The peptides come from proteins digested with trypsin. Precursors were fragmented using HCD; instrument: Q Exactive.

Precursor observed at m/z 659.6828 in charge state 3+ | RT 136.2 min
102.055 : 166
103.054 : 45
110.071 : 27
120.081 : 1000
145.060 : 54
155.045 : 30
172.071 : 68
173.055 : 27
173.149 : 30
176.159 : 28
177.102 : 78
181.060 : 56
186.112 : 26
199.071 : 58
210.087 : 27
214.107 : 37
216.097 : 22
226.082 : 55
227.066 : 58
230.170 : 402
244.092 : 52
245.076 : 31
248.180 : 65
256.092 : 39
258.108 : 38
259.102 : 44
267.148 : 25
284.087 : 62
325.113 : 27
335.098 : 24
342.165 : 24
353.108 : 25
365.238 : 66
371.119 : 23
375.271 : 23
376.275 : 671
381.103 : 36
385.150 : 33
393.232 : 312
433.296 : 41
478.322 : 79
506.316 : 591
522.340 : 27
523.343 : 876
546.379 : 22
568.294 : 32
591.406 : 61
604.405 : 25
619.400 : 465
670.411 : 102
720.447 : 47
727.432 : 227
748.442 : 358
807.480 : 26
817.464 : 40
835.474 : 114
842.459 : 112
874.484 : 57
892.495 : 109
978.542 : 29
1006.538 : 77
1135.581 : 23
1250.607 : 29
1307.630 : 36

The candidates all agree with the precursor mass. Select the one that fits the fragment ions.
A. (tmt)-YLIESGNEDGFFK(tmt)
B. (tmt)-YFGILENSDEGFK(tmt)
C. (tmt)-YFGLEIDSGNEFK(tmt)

(tmt)-YLIESGNEDGFFK(tmt), listed as A. Matched b and y ions stand at 15 for A, 3 for B and 3 for C.

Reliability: almost certain
Peak annotations:
  102.055 imm E
  120.081 imm F
  145.060 int. SG
  172.071 int. GN
  173.055 int. DG
  216.097 int. NE-CO
  226.082 int. NE-H2O
  227.066 int. ED-H2O
  230.170 whole tag
  244.092 int. NE
  245.076 int. ED
  259.102 int. SGN
  365.238 a1
  376.275 y1
  393.232 b1
  478.322 a2
  506.316 b2
  523.343 y2
  591.406 a3
  619.400 b3
  670.411 y3
  720.447 a4
  727.432 y4
  748.442 b4
  807.480 a5
  817.464 b5-H2O
  835.474 b5
  842.459 y5
  874.484 b6-H2O
  892.495 b6
  978.542 a7
  1006.538 b7
  1135.581 b8
  1250.607 b9
  1307.630 b10